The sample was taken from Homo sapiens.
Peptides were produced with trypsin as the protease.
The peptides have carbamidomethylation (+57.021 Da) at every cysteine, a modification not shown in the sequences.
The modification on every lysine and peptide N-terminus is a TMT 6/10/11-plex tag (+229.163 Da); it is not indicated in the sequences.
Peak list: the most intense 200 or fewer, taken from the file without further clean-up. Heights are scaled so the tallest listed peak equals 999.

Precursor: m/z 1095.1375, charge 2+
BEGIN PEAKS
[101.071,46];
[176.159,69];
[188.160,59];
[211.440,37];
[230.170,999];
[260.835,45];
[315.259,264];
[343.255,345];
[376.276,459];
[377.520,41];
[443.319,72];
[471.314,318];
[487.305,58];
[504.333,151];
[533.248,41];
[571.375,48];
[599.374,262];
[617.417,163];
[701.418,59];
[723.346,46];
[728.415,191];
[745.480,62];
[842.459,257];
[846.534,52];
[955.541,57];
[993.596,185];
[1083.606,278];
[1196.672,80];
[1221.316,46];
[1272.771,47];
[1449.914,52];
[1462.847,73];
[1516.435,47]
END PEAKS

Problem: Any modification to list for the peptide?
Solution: Negative.

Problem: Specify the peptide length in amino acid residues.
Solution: Number of residues: 14.

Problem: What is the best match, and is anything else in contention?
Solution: LQQENLQIFTQLQK (prob. 99%)

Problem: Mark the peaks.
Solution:
mz,ion
376.276,y1+
504.333,y2+
617.417,y3+
745.480,y4+
846.534,y5+
993.596,y6+
343.255,b1+
471.314,b2+
599.374,b3+
728.415,b4+
842.459,b5+
955.541,b6+
1083.606,b7+
1196.672,b8+
487.305,y2-NH3+
315.259,a1+
443.319,a2+
571.375,a3+
101.071,Q immonium
230.170,tag ion

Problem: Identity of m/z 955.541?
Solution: m/z 955.541, ion b6+, the first 6 residues (LQQENL), charge 1+.